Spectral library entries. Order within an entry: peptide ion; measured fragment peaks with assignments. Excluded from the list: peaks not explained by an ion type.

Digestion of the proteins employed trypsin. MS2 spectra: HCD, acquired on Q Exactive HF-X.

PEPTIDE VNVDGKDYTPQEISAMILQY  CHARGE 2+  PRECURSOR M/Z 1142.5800
101.073(16%)[immonium Q] 214.121(47%)[b(2)] 290.122(20%)[internal-SAM] 292.133(79%)[y(2)-18] 293.116(73%)[y(2)-17] 310.144(62%)[y(2)]
313.193(26%)[b(3)] 355.166(47%)[internal-PQE] 355.240(20%)[internal-ILQ] 403.207(26%)[internal-ISAM] 406.205(18%)[y(3)-17] 423.232(38%)[y(3)]
468.253(41%)[internal-PQEI] 673.824(55%)[b(12)^2] 730.362(46%)[b(13)^2] 764.876(44%)[b(14)-18^2] 800.391(67%)[b(15)-18^2] 809.398(32%)[b(15)^2]
874.926(20%)[b(16)^2] 891.424(26%)[b(8)] 974.461(30%)[b(9)-18] 992.482(100%)[b(9)] 1292.676(27%)[y(11)] 1346.651(17%)[b(12)]
1459.726(23%)[b(13)]
Reliability: secure